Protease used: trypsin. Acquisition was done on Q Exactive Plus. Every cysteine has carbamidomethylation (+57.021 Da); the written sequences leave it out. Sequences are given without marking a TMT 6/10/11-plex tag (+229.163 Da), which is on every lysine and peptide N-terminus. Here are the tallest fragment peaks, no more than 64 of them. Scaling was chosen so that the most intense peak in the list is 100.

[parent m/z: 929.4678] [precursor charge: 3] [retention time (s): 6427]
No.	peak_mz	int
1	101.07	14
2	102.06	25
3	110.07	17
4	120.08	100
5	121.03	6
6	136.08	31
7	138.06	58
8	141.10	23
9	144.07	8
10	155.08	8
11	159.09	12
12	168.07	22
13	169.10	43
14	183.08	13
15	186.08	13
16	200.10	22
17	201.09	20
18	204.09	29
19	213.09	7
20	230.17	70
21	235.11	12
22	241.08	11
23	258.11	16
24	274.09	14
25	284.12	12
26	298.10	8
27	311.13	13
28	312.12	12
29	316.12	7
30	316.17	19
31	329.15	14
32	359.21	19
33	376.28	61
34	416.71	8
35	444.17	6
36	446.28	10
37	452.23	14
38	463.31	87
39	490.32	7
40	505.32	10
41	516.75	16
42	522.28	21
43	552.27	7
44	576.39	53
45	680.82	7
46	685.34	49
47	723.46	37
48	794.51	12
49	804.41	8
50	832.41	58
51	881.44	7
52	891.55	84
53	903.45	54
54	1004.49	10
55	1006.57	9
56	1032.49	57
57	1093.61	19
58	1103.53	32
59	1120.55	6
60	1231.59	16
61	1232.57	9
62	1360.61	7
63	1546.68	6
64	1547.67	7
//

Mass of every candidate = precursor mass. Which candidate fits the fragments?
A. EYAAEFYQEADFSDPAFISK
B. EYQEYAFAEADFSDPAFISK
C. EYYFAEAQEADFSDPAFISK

Candidate C. Ion matches (b and y): 15 for A, 15 for B and 18 for C.

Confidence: 0.90
Peaks accounted for: {"imm Q": 101.07, "imm E": 102.06, "imm F": 120.08, "imm Y": 136.08, "internal PA-28": 141.10, "internal PA": 169.10, "internal AE-18": 183.08, "internal AQ": 200.10, "internal AE": 201.09, "internal DP": 213.09, "whole tag": 230.17, "internal FS": 235.11, "internal QE": 258.11, "internal DPA": 284.12, "internal EAD-18": 298.10, "internal EAQ-18": 311.13, "internal EAD": 316.12, "internal PAF": 316.17, "internal EAQ": 329.15, "b1": 359.21, "y1": 376.28, "internal QEAD": 444.17, "y6^2+": 446.28, "y2": 463.31, "b2": 522.28, "y3": 576.39, "b3": 685.34, "y4": 723.46, "y5": 794.51, "a4": 804.41, "b4": 832.41, "y6": 891.55, "b5": 903.45, "a6": 1004.49, "y7": 1006.57, "b6": 1032.49, "y8": 1093.61, "b7": 1103.53, "b8": 1231.59, "b11": 1546.68}